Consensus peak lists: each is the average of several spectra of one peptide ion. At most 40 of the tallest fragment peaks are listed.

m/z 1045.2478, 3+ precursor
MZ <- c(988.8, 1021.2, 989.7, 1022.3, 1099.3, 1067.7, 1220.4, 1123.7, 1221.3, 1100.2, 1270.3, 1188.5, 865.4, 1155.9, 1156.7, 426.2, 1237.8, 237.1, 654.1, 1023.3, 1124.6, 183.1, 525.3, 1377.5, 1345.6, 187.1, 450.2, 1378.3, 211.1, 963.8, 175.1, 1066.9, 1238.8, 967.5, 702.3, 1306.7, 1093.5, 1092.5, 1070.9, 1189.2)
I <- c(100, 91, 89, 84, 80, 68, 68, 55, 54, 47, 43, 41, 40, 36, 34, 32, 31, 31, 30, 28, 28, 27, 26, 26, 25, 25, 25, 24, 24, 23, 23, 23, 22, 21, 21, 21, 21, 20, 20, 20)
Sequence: AVPLSQVELGVPTILVM(ox)GSEGTGLRPLVER (high)
Theoretical neutral mass: 3132.7217 Da
Share of listed intensity explained: 36%
Order not fixed by the main ion series: A1-V2, P3-L4, S5-V7, P12-I14, L15-E29
What each peak is:
y1: 175.1
y16^2: 865.4
y19^2: 1021.2
y20^2: 1070.9
y21^2: 1099.3
y22^2: 1155.9
y23^2: 1220.4
y26^2: 1377.5
y28^3: 988.8
b11: 1093.5
y18-H2O^2: 963.8
b5-H2O: 450.2

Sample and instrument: Species of origin: Zea mays. Tandem mass spectra were obtained by HCD. Fragment tolerance: 0.5 m/z.